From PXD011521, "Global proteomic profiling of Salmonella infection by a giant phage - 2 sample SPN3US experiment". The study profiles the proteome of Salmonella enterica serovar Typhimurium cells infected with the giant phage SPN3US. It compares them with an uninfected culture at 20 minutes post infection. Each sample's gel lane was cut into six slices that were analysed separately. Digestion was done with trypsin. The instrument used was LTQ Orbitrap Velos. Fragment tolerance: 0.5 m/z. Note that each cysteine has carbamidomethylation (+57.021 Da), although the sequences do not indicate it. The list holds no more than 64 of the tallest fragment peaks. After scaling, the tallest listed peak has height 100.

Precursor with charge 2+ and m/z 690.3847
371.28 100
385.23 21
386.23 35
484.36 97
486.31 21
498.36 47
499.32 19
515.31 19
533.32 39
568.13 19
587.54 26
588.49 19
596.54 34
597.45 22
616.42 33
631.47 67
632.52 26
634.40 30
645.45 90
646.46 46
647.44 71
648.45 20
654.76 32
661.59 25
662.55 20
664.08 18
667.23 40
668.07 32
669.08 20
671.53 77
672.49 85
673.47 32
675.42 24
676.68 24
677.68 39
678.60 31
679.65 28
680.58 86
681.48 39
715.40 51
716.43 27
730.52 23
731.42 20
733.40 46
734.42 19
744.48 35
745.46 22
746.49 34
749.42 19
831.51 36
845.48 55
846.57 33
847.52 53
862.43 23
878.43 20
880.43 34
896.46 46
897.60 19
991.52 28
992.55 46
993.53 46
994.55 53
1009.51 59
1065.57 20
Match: unassigned